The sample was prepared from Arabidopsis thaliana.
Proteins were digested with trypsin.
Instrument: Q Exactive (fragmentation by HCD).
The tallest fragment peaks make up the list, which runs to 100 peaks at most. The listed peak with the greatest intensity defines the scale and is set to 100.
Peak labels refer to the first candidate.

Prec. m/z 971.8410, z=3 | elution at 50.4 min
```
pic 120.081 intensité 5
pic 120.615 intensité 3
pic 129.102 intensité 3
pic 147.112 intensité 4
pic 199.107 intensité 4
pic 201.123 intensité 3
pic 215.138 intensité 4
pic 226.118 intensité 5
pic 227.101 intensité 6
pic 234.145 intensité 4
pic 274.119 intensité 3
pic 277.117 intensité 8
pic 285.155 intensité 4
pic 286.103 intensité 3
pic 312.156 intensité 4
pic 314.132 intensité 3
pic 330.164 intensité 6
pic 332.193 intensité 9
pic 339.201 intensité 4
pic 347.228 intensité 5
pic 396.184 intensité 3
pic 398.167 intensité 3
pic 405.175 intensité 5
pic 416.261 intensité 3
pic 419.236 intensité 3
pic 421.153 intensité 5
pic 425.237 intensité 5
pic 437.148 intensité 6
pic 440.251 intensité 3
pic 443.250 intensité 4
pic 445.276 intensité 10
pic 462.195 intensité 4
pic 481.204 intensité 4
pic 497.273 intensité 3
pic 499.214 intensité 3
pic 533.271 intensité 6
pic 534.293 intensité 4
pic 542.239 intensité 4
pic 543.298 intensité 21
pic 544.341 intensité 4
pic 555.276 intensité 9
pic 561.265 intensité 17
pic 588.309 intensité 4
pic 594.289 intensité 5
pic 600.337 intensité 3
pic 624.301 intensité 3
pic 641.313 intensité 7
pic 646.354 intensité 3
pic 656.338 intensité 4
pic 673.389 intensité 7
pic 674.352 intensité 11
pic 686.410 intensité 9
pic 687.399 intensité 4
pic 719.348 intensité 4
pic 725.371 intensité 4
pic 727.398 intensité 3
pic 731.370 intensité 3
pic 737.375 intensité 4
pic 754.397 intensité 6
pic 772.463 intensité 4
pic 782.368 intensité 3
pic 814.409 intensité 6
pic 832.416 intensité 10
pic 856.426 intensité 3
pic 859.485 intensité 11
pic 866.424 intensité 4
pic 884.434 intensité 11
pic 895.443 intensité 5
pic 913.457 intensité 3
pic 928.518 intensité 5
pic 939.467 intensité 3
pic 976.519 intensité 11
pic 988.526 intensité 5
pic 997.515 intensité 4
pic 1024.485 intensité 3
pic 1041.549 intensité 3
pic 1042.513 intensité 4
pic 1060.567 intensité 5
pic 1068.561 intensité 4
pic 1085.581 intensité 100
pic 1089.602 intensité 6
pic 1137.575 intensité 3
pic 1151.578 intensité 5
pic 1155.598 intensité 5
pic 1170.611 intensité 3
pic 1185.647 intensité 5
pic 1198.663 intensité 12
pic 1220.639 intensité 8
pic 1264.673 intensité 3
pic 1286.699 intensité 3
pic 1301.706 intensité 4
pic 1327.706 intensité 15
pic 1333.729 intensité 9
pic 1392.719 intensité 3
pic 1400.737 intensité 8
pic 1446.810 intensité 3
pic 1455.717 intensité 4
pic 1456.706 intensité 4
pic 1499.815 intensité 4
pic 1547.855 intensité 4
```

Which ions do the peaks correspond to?
y1 +K at 147.112, y3 +GQ at 332.193, y4 +L at 445.276, y5 +V at 544.341, y6 +E at 673.389, y8 +SV at 859.485, y9 +E at 988.526, y10 +P at 1085.581, y10^2 at 543.298, y11 +I at 1198.663, y12 +E at 1327.706, y19^2 at 1041.549, b2 +FE at 277.117, b3 +Q at 405.175, b4 +G at 462.195, b5 +V at 561.265, b6 +I at 674.352, b7 +G at 731.370, b8 +T at 832.416, b11 +PQL at 1170.611, y1-H2O at 129.102, y10-NH3 at 1068.561, y10-H2O^2 at 534.293, b6-H2O at 656.338, b8-H2O at 814.409, b14-H2O at 1455.717, a5 at 533.271, a6 at 646.354, internal-TP at 199.107, internal-SI at 201.123, internal-LT at 215.138, internal-PQ at 226.118, internal-PE at 227.101, internal-QGV at 285.155, internal-LTD-H2O at 312.156, internal-PES at 314.132, internal-LTD at 330.164, internal-PQL at 339.201, internal-TPQL at 440.251, internal-SIEI at 443.250, internal-PQLTD at 555.276, internal-PESVEV at 641.313, immonium F at 120.081

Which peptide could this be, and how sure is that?
FEQGVIGTPQLTDSIEIPESVEVLGQK, probability 99%